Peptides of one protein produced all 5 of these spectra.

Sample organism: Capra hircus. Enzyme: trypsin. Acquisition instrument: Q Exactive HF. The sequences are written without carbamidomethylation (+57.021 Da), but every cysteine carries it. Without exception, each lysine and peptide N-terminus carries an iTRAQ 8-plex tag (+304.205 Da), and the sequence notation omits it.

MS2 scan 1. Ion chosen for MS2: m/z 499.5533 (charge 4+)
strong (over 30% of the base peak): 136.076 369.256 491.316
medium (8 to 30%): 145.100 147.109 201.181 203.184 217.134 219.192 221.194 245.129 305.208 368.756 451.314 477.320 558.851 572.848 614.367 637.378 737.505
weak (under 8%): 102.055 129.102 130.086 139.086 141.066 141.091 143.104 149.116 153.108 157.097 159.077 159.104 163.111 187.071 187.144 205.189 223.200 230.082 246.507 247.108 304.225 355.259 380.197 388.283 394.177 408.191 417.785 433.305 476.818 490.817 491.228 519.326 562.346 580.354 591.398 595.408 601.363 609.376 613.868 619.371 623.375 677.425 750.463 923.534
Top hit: KPFYTIGEK
Probability: 99%
Next best: none
Annotated peaks: 451.314 = y_1+; 580.354 = y_2+; 637.378 = y_3+; 750.463 = y_4+; 737.505 = b_1+; 369.256 = b_1++; 417.785 = b_2++; 491.316 = b_3++; 572.848 = b_4++; 623.375 = b_5++; 433.305 = y_1-H2O+; 562.346 = y_2-H2O+; 619.371 = y_3-H2O+; 614.367 = b_5-H2O++; 159.077 = internal-GE-CO; 187.071 = internal-GE; 217.134 = internal-PF-CO; 245.129 = internal-PF; 408.191 = internal-PFY; 102.055 = imm. E; 136.076 = imm. Y; 305.208 = whole tag

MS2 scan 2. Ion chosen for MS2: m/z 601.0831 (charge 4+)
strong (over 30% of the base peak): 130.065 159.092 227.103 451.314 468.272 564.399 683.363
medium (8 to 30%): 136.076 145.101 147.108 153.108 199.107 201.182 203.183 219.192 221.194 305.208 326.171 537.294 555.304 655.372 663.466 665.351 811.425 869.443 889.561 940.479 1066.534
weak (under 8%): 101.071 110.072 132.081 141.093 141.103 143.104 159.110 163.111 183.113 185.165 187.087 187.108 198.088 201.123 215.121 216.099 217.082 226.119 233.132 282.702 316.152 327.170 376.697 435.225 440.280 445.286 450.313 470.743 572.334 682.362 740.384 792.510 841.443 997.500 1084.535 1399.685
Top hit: YSQWAGSVTDLPEVIK
Probability: 99%
Next best: none
Annotated peaks: 451.314 = y_1+; 564.399 = y_2+; 282.702 = y_2++; 663.466 = y_3+; 792.510 = y_4+; 889.561 = y_5+; 445.286 = y_5++; 468.272 = b_1+; 555.304 = b_2+; 683.363 = b_3+; 869.443 = b_4+; 940.479 = b_5+; 997.500 = b_6+; 1084.535 = b_7+; 1399.685 = b_10+; 537.294 = b_2-H2O+; 665.351 = b_3-H2O+; 440.280 = a_1+; 655.372 = a_3+; 841.443 = a_4+; 159.110 = internal-SV-CO; 183.113 = internal-VT-H2O; 187.108 = internal-SV; 198.088 = internal-SQ-H2O; 199.107 = internal-PE-CO; 201.123 = internal-VT; 216.099 = internal-SQ; 217.082 = internal-TD; 227.103 = internal-PE; 316.152 = internal-VTD; 326.171 = internal-DLP; 101.071 = imm. Q; 136.076 = imm. Y; 159.092 = imm. W

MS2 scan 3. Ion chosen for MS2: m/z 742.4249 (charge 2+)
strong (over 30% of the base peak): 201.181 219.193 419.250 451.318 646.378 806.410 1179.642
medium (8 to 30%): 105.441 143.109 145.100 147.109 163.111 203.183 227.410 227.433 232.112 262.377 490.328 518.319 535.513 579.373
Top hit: NVQCVQK
Probability: 99%
Next best: none
Annotated peaks: 451.318 = y_1+; 579.373 = y_2+; 419.250 = b_1+; 518.319 = b_2+; 646.378 = b_3+; 806.410 = b_4+; 490.328 = a_2+

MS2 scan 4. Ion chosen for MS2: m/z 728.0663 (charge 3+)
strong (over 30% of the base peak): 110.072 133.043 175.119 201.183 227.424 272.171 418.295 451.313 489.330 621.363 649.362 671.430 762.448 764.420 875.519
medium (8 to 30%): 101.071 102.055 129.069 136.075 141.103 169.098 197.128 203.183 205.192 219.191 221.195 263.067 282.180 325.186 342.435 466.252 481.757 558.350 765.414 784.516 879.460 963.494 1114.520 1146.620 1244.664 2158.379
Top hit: IACILPALM[Oxidation]DGIQGHPR
Probability: 99%
Next best: none
Annotated peaks: 175.119 = y_1+; 272.171 = y_2+; 466.252 = y_4+; 764.420 = y_7+; 879.460 = y_8+; 418.295 = b_1+; 489.330 = b_2+; 649.362 = b_3+; 762.448 = b_4+; 875.519 = b_5+; 621.363 = a_3+; 141.103 = internal-PA-CO; 169.098 = internal-PA; 263.067 = internal-M[Oxidation]D; 282.180 = internal-LPA; 101.071 = imm. Q; 110.072 = imm. H; 133.043 = imm. C(cam)

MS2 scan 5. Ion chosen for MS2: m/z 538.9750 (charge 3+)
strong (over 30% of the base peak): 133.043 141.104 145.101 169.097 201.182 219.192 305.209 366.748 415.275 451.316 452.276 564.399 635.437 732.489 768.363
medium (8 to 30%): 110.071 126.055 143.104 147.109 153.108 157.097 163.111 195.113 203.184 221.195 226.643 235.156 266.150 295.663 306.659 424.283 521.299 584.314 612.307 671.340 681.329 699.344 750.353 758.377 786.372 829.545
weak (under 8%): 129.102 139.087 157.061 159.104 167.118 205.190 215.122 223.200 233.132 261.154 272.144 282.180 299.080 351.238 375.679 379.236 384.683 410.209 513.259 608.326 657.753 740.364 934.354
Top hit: FCSSPPALK
Probability: 99%
Next best: none
Annotated peaks: 451.316 = y_1+; 564.399 = y_2+; 635.437 = y_3+; 732.489 = y_4+; 366.748 = y_4++; 829.545 = y_5+; 415.275 = y_5++; 452.276 = b_1+; 612.307 = b_2+; 699.344 = b_3+; 786.372 = b_4+; 681.329 = b_3-H2O+; 768.363 = b_4-H2O+; 424.283 = a_1+; 584.314 = a_2+; 671.340 = a_3+; 758.377 = a_4+; 167.118 = internal-PP-CO; 169.097 = internal-PA; 195.113 = internal-PP; 266.150 = internal-PPA; 282.180 = internal-PAL; 133.043 = imm. C(cam); 305.209 = whole tag

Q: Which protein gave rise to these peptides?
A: Complement component C7 (C7, A0A452EW20).

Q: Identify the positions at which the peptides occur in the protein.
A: YSQWAGSVTDLPEVIK (403-418), FCSSPPALK (570-578), IACILPALMDGIQGHPR (629-645), KPFYTIGEK (646-654), NVQCVQK (685-691).

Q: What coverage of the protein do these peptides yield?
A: 58 of 843 residues; coverage 7%.